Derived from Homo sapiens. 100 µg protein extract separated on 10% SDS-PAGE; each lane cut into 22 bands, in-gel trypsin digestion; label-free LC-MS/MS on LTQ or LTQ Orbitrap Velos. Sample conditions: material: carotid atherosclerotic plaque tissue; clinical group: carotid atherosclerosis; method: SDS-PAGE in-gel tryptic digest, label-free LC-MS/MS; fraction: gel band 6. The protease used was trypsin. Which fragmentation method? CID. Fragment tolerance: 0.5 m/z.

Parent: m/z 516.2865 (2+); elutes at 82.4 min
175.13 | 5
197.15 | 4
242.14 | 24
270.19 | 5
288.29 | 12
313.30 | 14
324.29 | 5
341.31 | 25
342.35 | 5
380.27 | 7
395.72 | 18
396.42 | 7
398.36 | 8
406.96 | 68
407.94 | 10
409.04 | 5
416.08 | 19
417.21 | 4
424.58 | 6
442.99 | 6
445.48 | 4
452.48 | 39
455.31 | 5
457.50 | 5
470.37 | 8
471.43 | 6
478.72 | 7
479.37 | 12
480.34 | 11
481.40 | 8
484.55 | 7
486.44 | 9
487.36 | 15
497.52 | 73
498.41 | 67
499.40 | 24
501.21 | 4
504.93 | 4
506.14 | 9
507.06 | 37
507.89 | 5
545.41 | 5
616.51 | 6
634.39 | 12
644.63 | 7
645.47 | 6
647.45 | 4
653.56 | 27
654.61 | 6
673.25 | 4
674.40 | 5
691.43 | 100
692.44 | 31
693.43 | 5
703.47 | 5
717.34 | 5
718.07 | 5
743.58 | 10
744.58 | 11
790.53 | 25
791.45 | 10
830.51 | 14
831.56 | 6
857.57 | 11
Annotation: 175.13 y1, 242.14 b3, 270.19 y2-H2O, 288.29 y2, 313.30 a4, 341.31 b4, 380.27 b5-H2O, 395.72 y7++, 452.48 y8++, 470.37 y4-NH3, 487.36 y4, 507.06 parent-H2O++, 545.41 b6, 634.39 y5, 674.40 y6-NH3, 691.43 y6, 692.44 y6 M+1, 744.58 b8, 790.53 y7, 791.45 y7 M+1, 857.57 b9
Peptide candidates:
1) GALVGM(ox)AQLR, very high
PTMs: oxidation on M6
Error: -0.9 ppm
Intensity explained: 45%
Bonds covered: 7 of 9
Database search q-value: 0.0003
From protein: Podocan (PODN, Q7Z5L7)
Location: 469-478
Neutral mass: 1030.558 Da
Residues the ladder does not order: G1-A2, A7-Q8